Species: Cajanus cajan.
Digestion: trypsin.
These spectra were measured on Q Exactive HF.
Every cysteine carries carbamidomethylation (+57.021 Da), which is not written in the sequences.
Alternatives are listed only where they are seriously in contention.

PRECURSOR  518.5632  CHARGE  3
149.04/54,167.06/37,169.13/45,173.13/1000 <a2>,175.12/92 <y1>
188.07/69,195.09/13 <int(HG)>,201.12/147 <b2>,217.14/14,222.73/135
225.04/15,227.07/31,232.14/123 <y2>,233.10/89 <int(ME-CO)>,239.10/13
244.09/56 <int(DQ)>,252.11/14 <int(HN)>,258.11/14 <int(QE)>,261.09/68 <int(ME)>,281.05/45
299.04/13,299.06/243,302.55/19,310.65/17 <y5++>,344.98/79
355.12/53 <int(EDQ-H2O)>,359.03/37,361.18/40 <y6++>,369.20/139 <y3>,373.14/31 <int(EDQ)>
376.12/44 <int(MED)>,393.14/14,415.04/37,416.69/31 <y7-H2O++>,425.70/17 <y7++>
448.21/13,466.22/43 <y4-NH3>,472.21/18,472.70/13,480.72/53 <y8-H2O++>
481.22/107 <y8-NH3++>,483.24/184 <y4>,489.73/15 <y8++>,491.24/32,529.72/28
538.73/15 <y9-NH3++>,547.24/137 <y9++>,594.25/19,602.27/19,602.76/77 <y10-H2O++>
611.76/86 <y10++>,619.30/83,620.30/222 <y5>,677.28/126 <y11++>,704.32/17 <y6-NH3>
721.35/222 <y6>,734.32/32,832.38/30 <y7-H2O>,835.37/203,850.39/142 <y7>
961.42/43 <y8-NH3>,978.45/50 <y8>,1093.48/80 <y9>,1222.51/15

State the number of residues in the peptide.
Length: 13 residues.

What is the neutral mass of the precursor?
First m/z − 1.00728, then × 3: 1552.668 Da.

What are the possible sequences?
- SLMEDQETHNHGR (very high)

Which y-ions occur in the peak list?
y1, y2, y3, y4, y5, y6, y7, y8, y9, y10 and y11.

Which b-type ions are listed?
b2.

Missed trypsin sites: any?
No, none.